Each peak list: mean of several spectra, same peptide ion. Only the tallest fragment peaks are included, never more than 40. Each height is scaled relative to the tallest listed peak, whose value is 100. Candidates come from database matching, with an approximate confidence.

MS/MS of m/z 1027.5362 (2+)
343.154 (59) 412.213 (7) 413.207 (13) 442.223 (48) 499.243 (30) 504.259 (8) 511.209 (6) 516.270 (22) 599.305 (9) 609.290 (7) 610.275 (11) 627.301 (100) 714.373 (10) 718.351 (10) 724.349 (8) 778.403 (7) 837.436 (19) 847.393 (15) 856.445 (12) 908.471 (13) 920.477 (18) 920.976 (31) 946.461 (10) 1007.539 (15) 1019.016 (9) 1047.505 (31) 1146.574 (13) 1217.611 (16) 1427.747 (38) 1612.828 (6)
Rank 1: DVQVGQPIAVTVEDVEDIK
Match confidence: 0.99
Other possibilities: none in contention
Modified residues: none | Calculated mass: 2053.0579 Da | Intensity explained: 94% | Bonds covered: 13 of 18 | Stretches of unproven order: D1-V2, D14-V15, E16-K19
Marked peaks:
* 343.154 = b(3)
* 413.207 = int. QVGQ
* 442.223 = b(4)
* 499.243 = b(5)
* 504.259 = y(4)
* 599.305 = a(6)
* 609.290 = b(6)-H2O
* 610.275 = b(6)-NH3
* 627.301 = b(6)
* 714.373 = y(13) 2+
* 718.351 = y(6)
* 724.349 = b(7)
* 778.403 = y(14) 2+
* 837.436 = b(8)
* 847.393 = y(7)
* 856.445 = y(16) 2+
* 908.471 = b(9)
* 920.477 = y(17) 2+
* 920.976 = y(17) 2+ iso1
* 946.461 = y(8)
* 1007.539 = b(10)
* 1019.016 = precursor-NH3 2+
* 1047.505 = y(9)
* 1146.574 = y(10)
* 1217.611 = y(11)
* 1427.747 = y(13)
* 1612.828 = y(15)

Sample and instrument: Sample source (organism): Zea mays. Fragmented using CID.